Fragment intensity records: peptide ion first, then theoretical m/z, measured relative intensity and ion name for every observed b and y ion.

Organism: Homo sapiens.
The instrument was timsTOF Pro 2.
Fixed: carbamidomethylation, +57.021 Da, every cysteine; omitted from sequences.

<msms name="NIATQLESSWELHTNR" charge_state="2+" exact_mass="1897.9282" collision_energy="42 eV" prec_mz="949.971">
<Mz>299.171 390.210 400.219 527.268 528.278 640.353 641.362 955.474 1042.506 1129.538 1130.548 1259.590 1371.665 1372.674</Mz>
<I>33 60 46 47 51 45 100 26 18 43 38 8 19 8</I>
<ion>"b3" "y3" "b4" "y4" "b5" "y5" "b6" "y7" "y8" "y9" "b10" "b11" "y11" "b12"</ion>
</msms>

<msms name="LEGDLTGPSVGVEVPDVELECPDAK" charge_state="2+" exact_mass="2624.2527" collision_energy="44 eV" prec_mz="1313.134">
<Mz>430.230 590.260 629.314 686.336 969.489 1026.510 1125.579 1272.578 1500.689</Mz>
<I>91 76 53 100 78 45 98 44 40</I>
<ion>"y4" "y5" "b6" "b7" "b10" "b11" "b12" "y11" "y13"</ion>
</msms>

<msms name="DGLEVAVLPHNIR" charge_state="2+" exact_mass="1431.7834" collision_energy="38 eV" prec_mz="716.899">
<Mz>286.140 415.182 514.251 585.288 636.358 684.356 749.442 797.440 848.510 919.547 1018.616 1031.552 1147.658 1258.679</Mz>
<I>65 36 33 66 100 42 74 45 23 49 33 34 14 6</I>
<ion>"b3" "b4" "b5" "b6" "y5" "b7" "y6" "b8" "y7" "y8" "y9" "b10" "y10" "b12"</ion>
</msms>